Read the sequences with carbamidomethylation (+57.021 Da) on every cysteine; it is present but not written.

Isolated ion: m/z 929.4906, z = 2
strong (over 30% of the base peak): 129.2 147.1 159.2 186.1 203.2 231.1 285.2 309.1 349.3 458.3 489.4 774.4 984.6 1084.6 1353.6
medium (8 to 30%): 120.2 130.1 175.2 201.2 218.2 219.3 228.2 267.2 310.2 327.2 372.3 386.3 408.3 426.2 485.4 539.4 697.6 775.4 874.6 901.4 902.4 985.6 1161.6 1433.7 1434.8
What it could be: unknown
Neutral mass: 1856.967 Da

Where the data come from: Biological source: Flavobacterium sp. 316. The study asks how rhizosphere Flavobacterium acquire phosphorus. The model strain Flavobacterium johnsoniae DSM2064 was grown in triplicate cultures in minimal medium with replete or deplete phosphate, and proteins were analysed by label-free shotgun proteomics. Recorded for this sample: strain: DSM2064 (UW101); treatment: phosphate deplete; dose: 50 µM KH2PO4; medium: Minimal A medium with glucose. Proteins were proteolysed with trypsin. Mass spectrometer used: Orbitrap Fusion ETD. The fragment scans are low resolution (about ±0.5 m/z).